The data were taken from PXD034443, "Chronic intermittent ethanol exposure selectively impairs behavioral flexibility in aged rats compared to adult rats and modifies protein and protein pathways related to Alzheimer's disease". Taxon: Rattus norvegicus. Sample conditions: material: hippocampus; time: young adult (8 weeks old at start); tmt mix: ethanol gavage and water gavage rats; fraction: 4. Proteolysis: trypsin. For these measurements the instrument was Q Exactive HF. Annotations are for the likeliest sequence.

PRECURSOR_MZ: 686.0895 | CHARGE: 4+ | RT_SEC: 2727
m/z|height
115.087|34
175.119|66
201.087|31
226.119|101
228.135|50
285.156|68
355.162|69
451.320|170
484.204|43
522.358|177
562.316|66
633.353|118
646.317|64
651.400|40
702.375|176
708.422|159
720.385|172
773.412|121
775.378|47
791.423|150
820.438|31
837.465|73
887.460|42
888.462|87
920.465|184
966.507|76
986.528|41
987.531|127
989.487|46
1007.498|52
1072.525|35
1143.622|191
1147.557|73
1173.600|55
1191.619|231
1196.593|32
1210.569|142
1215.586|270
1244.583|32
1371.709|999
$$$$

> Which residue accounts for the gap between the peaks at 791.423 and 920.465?
A difference of 129.042 is observed; it matches glutamate (E), residue mass 129.043.

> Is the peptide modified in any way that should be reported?
Yes, the peptide has a TMTpro tag on the N-terminus and a TMTpro tag on K23.

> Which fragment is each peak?
201.087 -> int. EA, 226.119 -> int. PQ, 355.162 -> int. PQE, 451.320 -> y(1), 484.204 -> int. PQEE, 522.358 -> y(2), 562.316 -> b(3), 633.353 -> b(4), 651.400 -> y(3), 702.375 -> b(5)-H2O, 708.422 -> y(4), 720.385 -> b(5), 773.412 -> b(6)-H2O, 791.423 -> b(6), 820.438 -> y(5)-NH3, 837.465 -> y(5), 920.465 -> b(7), 966.507 -> y(6), 989.487 -> b(8)-H2O, 1007.498 -> b(8), 1147.557 -> b(10)-H2O, 1173.600 -> y(8)-H2O, 1191.619 -> y(8)

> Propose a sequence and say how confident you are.
- (+304.21)-AGEASAESTGAADGAPQEEGEAK(+304.21) | very high, 99%

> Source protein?
Brain acid soluble protein 1 (Basp1, Q05175), residues 123 to 145.

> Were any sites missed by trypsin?
No site was missed.

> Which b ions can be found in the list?
b3, b4, b5, b6, b7 and b8.